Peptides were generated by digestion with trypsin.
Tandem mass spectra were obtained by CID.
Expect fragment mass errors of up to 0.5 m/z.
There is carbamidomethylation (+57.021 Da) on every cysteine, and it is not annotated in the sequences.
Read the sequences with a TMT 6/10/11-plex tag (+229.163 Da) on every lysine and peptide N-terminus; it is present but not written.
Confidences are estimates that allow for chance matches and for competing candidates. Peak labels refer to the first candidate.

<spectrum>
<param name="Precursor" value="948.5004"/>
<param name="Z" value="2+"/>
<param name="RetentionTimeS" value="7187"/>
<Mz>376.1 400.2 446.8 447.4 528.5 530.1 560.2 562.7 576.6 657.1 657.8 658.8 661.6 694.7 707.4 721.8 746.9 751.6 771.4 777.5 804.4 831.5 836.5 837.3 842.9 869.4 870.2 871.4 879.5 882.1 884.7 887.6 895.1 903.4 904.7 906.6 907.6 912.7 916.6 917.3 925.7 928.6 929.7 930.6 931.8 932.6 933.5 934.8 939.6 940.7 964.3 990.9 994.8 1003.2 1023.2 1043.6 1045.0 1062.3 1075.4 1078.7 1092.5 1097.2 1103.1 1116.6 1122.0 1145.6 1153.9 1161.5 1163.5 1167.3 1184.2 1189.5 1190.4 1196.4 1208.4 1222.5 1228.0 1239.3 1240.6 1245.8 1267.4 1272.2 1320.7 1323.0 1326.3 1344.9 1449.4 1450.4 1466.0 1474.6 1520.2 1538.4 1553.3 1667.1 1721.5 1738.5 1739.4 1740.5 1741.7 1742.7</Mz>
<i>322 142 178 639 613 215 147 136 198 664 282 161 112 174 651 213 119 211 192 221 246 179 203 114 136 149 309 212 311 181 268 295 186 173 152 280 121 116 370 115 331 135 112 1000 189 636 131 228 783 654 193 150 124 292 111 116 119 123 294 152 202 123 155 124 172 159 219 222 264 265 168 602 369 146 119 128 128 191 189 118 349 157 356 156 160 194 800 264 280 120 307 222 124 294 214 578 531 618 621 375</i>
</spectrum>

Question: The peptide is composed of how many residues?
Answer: It has 12 residues.

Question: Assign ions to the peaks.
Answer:
376.1,y1
400.2,b2
447.4,y2
528.5,b3
657.1,b4
707.4,y4
804.4,b5
836.5,y5
837.3,y5 iso1
932.6,b6
933.5,b6 iso1
939.6,precursor-18^2+
964.3,y6
1092.5,y7
1189.5,b8
1190.4,b8 iso1
1320.7,b9

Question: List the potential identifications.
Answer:
1) GLQEFQQEMEAK | secure